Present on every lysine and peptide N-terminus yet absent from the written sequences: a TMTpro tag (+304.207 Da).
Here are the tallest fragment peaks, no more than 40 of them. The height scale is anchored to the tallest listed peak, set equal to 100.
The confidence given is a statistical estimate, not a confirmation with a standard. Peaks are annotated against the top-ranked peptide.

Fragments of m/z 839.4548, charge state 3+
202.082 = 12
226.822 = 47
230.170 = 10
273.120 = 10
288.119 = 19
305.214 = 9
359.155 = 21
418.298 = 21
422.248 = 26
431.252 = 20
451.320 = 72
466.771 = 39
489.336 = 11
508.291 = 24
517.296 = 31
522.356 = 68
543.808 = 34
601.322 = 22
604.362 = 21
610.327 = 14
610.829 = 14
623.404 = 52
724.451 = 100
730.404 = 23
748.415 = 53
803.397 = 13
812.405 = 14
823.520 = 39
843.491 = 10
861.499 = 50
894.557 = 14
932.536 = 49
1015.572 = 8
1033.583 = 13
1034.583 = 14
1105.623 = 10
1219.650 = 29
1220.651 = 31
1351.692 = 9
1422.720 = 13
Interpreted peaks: 451.32 y1, 522.36 y2, 623.40 y3, 724.45 y4, 823.52 y5, 894.56 y6, 418.30 b1, 489.34 b2, 604.36 b3, 748.42 b5, 861.50 b6, 932.54 b7, 1033.58 b8, 1219.65 b10, 730.40 b5-18, 843.49 b6-18, 1015.57 b8-18, 202.08 int(NS), 273.12 int(ANS), 288.12 int(TAD), 359.16 int(ATAD), 305.21 whole tag, 1034.58 b8 13C, 1220.65 b10 13C
Candidate sequences:
- IADGSIATADMANSAVTTAK - secure, 99%
Molecular formula: C94[13C]14H184N24[15N]4O37S | Calculated monoisotopic mass: 2515.3449 Da | Mass error: -0.9 ppm | Cleavages seen: 14 of 19 | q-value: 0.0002 | Species: Bdellovibrio bacteriovorus | Observed mass: 2515.343 Da | Order not shown by the fragments: G4-S5, A9-D10, M11-S14

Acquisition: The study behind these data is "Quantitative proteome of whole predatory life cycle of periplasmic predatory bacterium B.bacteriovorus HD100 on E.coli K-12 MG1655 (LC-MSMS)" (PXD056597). Derived from Bdellovibrio bacteriovorus HD100. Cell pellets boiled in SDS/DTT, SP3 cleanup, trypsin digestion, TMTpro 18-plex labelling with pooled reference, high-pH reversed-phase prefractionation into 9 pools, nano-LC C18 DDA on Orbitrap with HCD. Sample details: strain: HD100 and K-12 MG1655; material: cell pellet; genotype: wild type; medium: Ca/HEPES buffer. Enzymatic digestion was performed using trypsin. Data acquired on Orbitrap Fusion Lumos.